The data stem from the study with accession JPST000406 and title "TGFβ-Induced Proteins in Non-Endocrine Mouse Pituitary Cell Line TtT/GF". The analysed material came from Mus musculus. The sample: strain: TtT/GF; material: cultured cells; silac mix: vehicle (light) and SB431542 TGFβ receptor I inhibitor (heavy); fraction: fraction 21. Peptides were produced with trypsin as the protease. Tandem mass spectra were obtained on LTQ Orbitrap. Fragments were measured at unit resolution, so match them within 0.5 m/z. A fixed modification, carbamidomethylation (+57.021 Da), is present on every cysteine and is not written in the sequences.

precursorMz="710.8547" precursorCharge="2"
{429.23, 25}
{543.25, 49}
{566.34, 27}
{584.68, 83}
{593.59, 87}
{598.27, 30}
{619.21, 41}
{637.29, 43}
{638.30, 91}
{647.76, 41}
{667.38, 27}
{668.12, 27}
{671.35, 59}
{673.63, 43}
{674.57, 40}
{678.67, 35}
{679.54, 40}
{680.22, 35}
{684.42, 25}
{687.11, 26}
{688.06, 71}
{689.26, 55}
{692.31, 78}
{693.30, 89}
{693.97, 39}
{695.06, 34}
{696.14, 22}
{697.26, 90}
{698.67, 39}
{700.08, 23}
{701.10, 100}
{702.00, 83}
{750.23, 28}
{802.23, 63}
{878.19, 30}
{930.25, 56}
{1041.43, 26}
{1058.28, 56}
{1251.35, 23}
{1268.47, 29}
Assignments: 802.23 [y6], 671.35 [y5], 930.25 [y7], 1058.28 [y8], 543.25 [y4], 619.21 [b5], 878.19 [b7], 1268.47 [b10], 750.23 [b6], 667.38 [y10^2], 1041.43 [y8-17], 429.23 [y3], 1251.35 [b10-17]
Top candidate: SFQQQMQNYLK[Label:13C(6)] (99%)
Mods: a heavy SILAC label on K11 | Formula: C56[13C]6H95N17O19S | Theoretical neutral mass: 1419.6912 Da | Mass error: +2.6 ppm | Explained intensity: 27% | Bond coverage: 8 of 10 | Protein: CD63 antigen (Cd63, P41731) | Protein positions: 118-128 | Neutral mass: 1419.695 Da